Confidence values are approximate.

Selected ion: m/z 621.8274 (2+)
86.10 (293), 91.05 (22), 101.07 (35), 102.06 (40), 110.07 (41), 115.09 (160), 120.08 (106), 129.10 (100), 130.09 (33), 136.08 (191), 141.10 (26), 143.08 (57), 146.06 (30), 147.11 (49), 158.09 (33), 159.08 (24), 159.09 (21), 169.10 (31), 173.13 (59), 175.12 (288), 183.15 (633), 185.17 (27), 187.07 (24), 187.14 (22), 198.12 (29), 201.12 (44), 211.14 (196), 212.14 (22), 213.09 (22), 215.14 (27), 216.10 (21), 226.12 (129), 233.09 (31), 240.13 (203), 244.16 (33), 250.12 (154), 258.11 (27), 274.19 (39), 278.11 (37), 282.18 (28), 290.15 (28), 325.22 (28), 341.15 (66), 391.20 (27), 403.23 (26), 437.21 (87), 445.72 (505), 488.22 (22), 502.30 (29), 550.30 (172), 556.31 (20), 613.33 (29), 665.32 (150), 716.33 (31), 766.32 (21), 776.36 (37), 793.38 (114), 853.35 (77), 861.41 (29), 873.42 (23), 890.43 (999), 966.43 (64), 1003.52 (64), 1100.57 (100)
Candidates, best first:
* AAPLPQDFLDR 0.99
PTMs: none
Matched intensity: 76%
Bonds covered: 9 of 10
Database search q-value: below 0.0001
Precursor neutral mass: 1241.640 Da
Residues the ladder does not order: none
Annotation:
86.10 (293) <immonium L/I>, 91.05 (22) <?>, 101.07 (35) <immonium Q>, 102.06 (40) <?>, 110.07 (41) <?>, 115.09 (160) <a2>, 120.08 (106) <immonium F>, 129.10 (100) <?>, 130.09 (33) <?>, 136.08 (191) <?>, 141.10 (26) <int AP-CO>, 143.08 (57) <b2>, 146.06 (30) <?>, 147.11 (49) <?>, 158.09 (33) <y1-NH3>, 159.08 (24) <?>, 159.09 (21) <?>, 169.10 (31) <int AP>, 173.13 (59) <?>, 175.12 (288) <y1>, 183.15 (633) <int PL-CO>, 185.17 (27) <?>, 187.07 (24) <?>, 187.14 (22) <?>, 198.12 (29) <int PQ-CO>, 201.12 (44) <?>, 211.14 (196) <int PL>, 212.14 (22) <?>, 213.09 (22) <?>, 215.14 (27) <?>, 216.10 (21) <?>, 226.12 (129) <int PQ>, 233.09 (31) <?>, 240.13 (203) <b3>, 244.16 (33) <?>, 250.12 (154) <?>, 258.11 (27) <?>, 274.19 (39) <?>, 278.11 (37) <?>, 282.18 (28) <int APL>, 290.15 (28) <y2>, 325.22 (28) <?>, 341.15 (66) <int PQD>, 391.20 (27) <?>, 403.23 (26) <y3>, 437.21 (87) <y7-NH3++>, 445.72 (505) <y7++>, 488.22 (22) <int PQDF>, 502.30 (29) <?>, 550.30 (172) <y4>, 556.31 (20) <?>, 613.33 (29) <?>, 665.32 (150) <y5>, 716.33 (31) <int PQDFLD>, 766.32 (21) <?>, 776.36 (37) <y6-NH3>, 793.38 (114) <y6>, 853.35 (77) <?>, 861.41 (29) <?>, 873.42 (23) <?>, 890.43 (999) <y7>, 966.43 (64) <?>, 1003.52 (64) <y8>, 1100.57 (100) <y9>

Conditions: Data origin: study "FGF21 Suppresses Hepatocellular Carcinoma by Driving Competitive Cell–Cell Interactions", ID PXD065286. The biological material was derived from Canis lupus familiaris. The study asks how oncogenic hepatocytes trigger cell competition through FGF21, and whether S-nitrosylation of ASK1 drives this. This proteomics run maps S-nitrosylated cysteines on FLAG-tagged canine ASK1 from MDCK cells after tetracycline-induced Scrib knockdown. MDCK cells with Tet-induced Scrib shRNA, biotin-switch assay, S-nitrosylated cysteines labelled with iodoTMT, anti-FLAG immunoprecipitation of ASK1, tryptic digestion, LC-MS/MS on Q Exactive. Sample details: strain: MDCK; material: cells; genotype: FLAG-tagged ASK1 stable expression with tetracycline-inducible Scrib shRNA; extract: biotin switch, anti-FLAG immunoprecipitation of ASK1, trypsin digest. The proteins had been digested by trypsin. Spectra from Q Exactive.